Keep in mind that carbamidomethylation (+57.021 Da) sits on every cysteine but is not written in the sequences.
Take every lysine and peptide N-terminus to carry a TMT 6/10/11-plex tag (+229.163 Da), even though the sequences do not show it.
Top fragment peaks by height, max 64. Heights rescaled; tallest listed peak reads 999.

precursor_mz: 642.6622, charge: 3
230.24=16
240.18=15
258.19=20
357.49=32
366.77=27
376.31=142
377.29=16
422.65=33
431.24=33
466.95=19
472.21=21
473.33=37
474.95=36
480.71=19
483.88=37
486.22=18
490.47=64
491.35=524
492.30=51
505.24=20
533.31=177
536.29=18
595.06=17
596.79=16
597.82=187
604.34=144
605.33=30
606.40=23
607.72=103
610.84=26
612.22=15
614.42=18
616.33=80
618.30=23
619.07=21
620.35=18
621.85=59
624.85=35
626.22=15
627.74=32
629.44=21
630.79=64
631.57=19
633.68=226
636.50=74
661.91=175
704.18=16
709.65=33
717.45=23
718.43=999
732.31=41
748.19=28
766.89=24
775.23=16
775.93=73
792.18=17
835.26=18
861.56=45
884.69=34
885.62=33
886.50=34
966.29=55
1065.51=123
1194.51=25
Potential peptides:
#1 TCEQSMVEQLDK | confident
Mods: only the fixed ones
Calculated mass: 1924.9640 Da
Explained intensity: 65%
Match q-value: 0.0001
Source protein: BRCA2 and CDKN1A-interacting protein (Bccip, Q9CWI3)
Location: 158-169
Organism: Mus musculus
Fragment assignments: 366.77 is y4^2 | 376.31 is y1 | 377.29 is y1 13C | 431.24 is y5^2 | 483.88 is b6^2 | 491.35 is y2 | 492.30 is y2 13C | 533.31 is b7^2 | 597.82 is b8^2 | 604.34 is y3 | 605.33 is y3 13C | 661.91 is b9^2 | 718.43 is y10^2 or b10^2 | 748.19 is b4 | 766.89 is b11-H2O^2 | 775.93 is b11^2 | 861.56 is y5 | 966.29 is b6 | 1065.51 is b7 | 1194.51 is b8

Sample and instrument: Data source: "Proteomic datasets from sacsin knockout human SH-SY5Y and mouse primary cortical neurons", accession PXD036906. The sample derives from Mus musculus. Proteolysis was carried out with trypsin. MS2 fragmentation method: CID. MS2 resolution: low (0.5 m/z tolerance).